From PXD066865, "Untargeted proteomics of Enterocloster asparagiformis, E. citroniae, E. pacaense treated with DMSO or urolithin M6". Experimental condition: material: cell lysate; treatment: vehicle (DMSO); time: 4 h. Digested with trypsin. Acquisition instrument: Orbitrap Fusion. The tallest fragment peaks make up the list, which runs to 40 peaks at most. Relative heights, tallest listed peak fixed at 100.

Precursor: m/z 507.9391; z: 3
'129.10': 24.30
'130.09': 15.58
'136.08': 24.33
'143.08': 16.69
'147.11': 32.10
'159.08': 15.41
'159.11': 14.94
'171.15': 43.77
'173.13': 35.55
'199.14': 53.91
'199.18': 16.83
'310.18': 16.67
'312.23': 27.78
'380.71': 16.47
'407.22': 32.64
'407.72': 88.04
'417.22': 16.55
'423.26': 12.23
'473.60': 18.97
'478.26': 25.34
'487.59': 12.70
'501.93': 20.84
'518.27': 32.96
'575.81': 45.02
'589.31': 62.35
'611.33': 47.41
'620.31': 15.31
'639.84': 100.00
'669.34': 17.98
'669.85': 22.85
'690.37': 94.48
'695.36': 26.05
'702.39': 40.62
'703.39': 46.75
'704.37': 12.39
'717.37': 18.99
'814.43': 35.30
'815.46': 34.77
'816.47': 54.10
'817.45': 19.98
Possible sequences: {"AATGAGTALRNDLYK": "99%"}
Modified residues: none; Molecular formula: C65H108N20O22; Error: +0.5 ppm; Cleavages seen: 7 of 14; Source protein: ABC transporter ATP-binding protein (WMQ36_29860, A0ABV1DFM5); Residues: 80-94; Order not fixed by the main ion series: G6-D12
Fragment matches:
y1-H2O 129.10
y1-NH3 130.09
immonium Y 136.08
b2 143.08
y1 147.11
y2 310.18
y3 423.26
precursor-H2O³⁺ 501.93
y10²⁺ 575.81
y11²⁺ 611.33
y12²⁺ 639.84
y13²⁺ 690.37
y14-NH3²⁺ 717.37